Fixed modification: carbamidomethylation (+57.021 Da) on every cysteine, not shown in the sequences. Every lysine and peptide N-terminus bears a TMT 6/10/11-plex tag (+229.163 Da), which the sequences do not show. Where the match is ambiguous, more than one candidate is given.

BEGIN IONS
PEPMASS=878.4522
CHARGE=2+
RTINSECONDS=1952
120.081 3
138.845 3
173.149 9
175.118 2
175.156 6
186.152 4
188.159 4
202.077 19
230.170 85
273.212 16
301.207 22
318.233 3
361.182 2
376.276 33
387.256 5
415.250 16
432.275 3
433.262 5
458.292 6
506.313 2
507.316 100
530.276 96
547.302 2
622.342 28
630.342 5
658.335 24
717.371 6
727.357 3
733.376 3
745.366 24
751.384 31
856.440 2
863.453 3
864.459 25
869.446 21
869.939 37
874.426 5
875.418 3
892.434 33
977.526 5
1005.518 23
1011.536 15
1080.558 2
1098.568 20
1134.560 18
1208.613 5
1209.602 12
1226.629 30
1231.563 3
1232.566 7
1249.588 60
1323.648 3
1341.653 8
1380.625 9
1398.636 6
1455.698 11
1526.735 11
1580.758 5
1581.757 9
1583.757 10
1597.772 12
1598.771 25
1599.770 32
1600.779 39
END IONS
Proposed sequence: ANDQSFIEDMK (0.99)
Modified residues: only the fixed ones; Theoretical neutral mass: 1754.8915 Da; Cleavages seen: 10 of 10; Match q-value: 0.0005; Protein match: Alpha-2-macroglobulin domain-containing protein (EU348_02905, A0A411DIF3); Protein positions: 1722-1732; Order not shown by the fragments: none
Labelled peaks: 120.081 (immonium F), 230.170 (cleaved tag), 273.212 (a1), 301.207 (b1), 376.276 (y1), 387.256 (a2), 415.250 (b2), 507.316 (y2), 530.276 (b3), 622.342 (y3), 630.342 (a4), 658.335 (b4), 717.371 (a5), 727.357 (b5-H2O), 733.376 (y4-H2O), 745.366 (b5), 751.384 (y4), 869.446 (parent-H2O++), 869.939 (parent-NH3++), 874.426 (b6-H2O), 892.434 (b6), 977.526 (a7), 1005.518 (b7), 1011.536 (y6), 1080.558 (y7-H2O), 1098.568 (y7), 1134.560 (b8), 1208.613 (y8-H2O), 1209.602 (y8-NH3), 1226.629 (y8), 1232.566 (b9-NH3), 1249.588 (b9), 1323.648 (y9-H2O), 1341.653 (y9), 1380.625 (b10), 1455.698 (y10)

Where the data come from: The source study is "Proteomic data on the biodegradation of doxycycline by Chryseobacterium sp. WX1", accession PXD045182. In terms of species, the sample is from Chryseobacterium sp. P567. A doxycycline-degrading bacterium, Chryseobacterium sp. WX1, was studied to understand the molecular basis of doxycycline degradation. Cells were grown in triplicate in degradation medium with or without doxycycline (50 mg/L) for 24 h, and proteomes were compared by TMT-labelled quantitative proteomics, with the pooled TMT sample fractionated into 14 runs. Digestion was done with trypsin. The measurements used Orbitrap Exploris 480 as the mass spectrometer and HCD for fragmentation.